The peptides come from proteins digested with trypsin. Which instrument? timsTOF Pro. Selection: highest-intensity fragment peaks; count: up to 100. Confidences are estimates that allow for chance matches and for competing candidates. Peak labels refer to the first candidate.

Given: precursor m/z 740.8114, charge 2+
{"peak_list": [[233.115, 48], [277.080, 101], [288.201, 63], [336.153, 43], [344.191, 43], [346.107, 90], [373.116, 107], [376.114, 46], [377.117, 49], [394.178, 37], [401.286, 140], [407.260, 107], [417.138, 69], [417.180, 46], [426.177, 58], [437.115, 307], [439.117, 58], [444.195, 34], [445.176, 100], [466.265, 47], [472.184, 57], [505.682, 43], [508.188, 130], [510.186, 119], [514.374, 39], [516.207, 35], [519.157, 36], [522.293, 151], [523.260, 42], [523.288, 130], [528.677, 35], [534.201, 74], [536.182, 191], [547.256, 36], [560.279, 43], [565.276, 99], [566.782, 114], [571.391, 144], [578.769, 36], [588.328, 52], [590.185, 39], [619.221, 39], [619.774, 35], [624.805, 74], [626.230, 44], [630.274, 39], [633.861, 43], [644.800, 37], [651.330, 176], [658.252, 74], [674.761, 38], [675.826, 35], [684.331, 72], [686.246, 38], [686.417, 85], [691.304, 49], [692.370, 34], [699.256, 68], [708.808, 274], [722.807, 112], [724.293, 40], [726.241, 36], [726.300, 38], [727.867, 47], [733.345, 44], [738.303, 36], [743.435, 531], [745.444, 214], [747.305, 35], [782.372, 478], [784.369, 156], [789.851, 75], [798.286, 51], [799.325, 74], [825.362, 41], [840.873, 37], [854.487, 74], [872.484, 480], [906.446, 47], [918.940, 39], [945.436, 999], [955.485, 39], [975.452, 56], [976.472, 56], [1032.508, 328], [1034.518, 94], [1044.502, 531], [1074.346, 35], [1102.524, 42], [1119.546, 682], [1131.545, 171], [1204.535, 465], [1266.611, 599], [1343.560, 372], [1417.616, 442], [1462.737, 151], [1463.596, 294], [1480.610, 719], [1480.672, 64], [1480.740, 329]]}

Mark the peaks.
{"373.116": "b3-CH4SO", "376.114": "internal MED", "394.178": "internal VYM", "407.260": "y3", "437.115": "b3", "472.184": "b4-CH4SO", "508.188": "a4", "522.293": "y4", "536.182": "b4", "651.330": "y5", "699.256": "b5", "708.808": "parent-CH4SO^2", "782.372": "y6", "945.436": "y7", "1044.502": "y8", "1074.346": "b8", "1204.535": "y9", "1480.610": "parent"}

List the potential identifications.
1. M[Oxidation]EC[Carbamidomethyl]VYMEDFLK	confident, 99%

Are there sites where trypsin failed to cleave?
No site was missed.